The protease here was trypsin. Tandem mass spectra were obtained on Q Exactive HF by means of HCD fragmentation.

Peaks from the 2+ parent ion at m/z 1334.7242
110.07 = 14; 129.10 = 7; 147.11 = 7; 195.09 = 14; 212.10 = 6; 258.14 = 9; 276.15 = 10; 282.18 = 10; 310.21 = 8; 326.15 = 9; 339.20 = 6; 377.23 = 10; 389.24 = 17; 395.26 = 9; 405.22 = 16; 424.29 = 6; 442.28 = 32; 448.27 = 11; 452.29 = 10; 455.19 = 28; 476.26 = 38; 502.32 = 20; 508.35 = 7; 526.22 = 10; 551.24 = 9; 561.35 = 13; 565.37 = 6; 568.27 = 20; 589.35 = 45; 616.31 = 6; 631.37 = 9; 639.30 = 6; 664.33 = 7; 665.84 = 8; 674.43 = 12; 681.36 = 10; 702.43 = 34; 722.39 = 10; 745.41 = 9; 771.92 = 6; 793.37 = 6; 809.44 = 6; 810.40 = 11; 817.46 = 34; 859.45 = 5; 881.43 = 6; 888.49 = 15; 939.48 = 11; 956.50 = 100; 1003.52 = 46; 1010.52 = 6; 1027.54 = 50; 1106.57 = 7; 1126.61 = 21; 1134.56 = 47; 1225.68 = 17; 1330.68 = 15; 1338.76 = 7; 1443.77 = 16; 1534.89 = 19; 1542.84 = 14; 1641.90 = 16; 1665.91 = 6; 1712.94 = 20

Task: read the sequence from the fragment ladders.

Since the precursor at m/z 1334.7242 has charge 2+, its neutral mass is 2667.434 Da.

Reading from the C-terminal end, the y series starts at water plus a proton (19.018):
y1 147.11: +128.09 = K
y2 276.15: +129.04 = E
y3 389.24: +113.09 = L/I
y4 502.32: +113.08 = L/I
y5 631.37: +129.05 = E
y6 745.41: +114.04 = N
y7 859.45: +114.04 = N
y8 956.50: +97.05 = P
y9 1027.54: +71.04 = A
y10 1126.61: +99.07 = V
y11 1225.68: +99.07 = V
y12 1338.76: +113.08 = L/I
y14 1534.89: +196.13 = maybe P + V; order not shown
y15 1665.91: +131.02 = M
Between the last y ion and the whole peptide (MH+): 1002.53 = a gap of unknown composition

Beginning at a proton (1.007), read the b ions from the N-terminus:
b2 195.09: +194.08 = maybe G + H; order not shown
b4 405.22: +210.13 = maybe L/I + P; order not shown
b5 476.26: +71.04 = A
b6 589.35: +113.09 = L/I
b7 702.43: +113.08 = L/I
b8 817.46: +115.03 = D
b9 888.49: +71.03 = A
b10 1003.52: +115.03 = D
b11 1134.56: +131.04 = M
b13 1330.68: +196.12 = maybe P + V; order not shown
b14 1443.77: +113.09 = L/I
b15 1542.84: +99.07 = V
b16 1641.90: +99.06 = V
b17 1712.94: +71.04 = A

These singly charged ions give only part of the sequence: <194.08><210.13>ALLDADM<196.12>LVVAPNNELLEK. Mass does not tell L from I, so L stands for either.

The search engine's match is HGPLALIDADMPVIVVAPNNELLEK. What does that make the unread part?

194.08 Da is HG, whose residues add up to 194.080.
210.13 Da is PL, whose residues add up to 210.137.
196.12 Da is PV, whose residues add up to 196.121.
Whole peptide: calculated 2667.431 Da, measured 2667.434.

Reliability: very high
Explained peaks: 110.07 [imm. H], 129.10 [y1-H2O], 147.11 [y1], 195.09 [b2], 212.10 [internal PN], 258.14 [y2-H2O], 276.15 [y2], 282.18 [internal PLA], 310.21 [internal PVI], 326.15 [internal PNN], 339.20 [internal GPLA], 377.23 [a4], 389.24 [y3], 395.26 [internal PLAL], 405.22 [b4], 448.27 [a5], 455.19 [internal PNNE], 476.26 [b5], 502.32 [y4], 508.35 [internal PLALI], 561.35 [a6], 568.27 [internal PNNEL], 589.35 [b6], 616.31 [b12++], 631.37 [y5], 665.84 [b13++], 674.43 [a7], 681.36 [internal PNNELL], 702.43 [b7], 722.39 [b14++], 745.41 [y6], 771.92 [b15++], 817.46 [b8], 859.45 [y7], 888.49 [b9], 939.48 [y8-NH3], 956.50 [y8], 1003.52 [b10], 1027.54 [y9], 1106.57 [a11], 1126.61 [y10], 1134.56 [b11], 1225.68 [y11], 1330.68 [b13], 1338.76 [y12], 1443.77 [b14], 1534.89 [y14], 1542.84 [b15], 1641.90 [b16], 1665.91 [y15], 1712.94 [b17]